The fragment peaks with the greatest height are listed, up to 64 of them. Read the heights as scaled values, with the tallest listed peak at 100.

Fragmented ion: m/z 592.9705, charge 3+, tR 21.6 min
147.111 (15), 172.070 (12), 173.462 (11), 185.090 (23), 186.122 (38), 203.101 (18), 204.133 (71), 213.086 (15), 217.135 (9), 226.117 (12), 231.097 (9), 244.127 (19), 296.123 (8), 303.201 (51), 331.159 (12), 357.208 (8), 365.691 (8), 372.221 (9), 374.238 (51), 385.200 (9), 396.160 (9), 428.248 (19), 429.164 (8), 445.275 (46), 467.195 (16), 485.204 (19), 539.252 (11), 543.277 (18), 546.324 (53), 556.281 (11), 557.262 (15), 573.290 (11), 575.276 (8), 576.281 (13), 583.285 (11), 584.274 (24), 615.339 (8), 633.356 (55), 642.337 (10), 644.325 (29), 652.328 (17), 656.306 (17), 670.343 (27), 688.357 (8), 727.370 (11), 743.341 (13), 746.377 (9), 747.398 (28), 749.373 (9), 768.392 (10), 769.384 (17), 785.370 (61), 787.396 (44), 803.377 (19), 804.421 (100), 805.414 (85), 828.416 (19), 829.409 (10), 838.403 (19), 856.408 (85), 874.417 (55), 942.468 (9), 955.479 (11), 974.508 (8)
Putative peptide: ETTDKLDAVGNSTAAVGK, near certain, 99%
Calculated monoisotopic mass: 1775.8901 Da; Precursor error: -0.3 ppm; Share of listed intensity explained: 65%; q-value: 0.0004; Source protein: Putative K(+)-stimulated pyrophosphate-energized sodium pump (hppA, Q8RHJ2); Residues the ladder does not order: E1-T2, T3-L6
Assignments: y1 147.11, int. GN 172.07, y2-H2O 186.12, a2 203.10, y2 204.13, b2-H2O 213.09, b2 231.10, int. DK 244.13, y3 303.20, int. STAA 331.16, y4-NH3 357.21, y8-NH3++ 365.69, y4 374.24, y5-NH3 428.25, b4-H2O 429.16, y5 445.28, y6 546.32, b5-H2O 557.26, y7-H2O 615.34, y7 633.36, b6-H2O 670.34, b6 688.36, y8 747.40, b7-H2O 785.37, b16++ 787.40, b7 803.38, y9 804.42, b8-H2O 856.41, b8 874.42, b9-H2O 955.48

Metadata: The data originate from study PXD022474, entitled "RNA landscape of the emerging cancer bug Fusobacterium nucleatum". The sample was sourced from Fusobacterium nucleatum subsp. nucleatum ATCC 23726. Recorded for this sample: strain: ATCC 23726. enzyme=trypsin. Instrument = Orbitrap Fusion; fragmentation = HCD.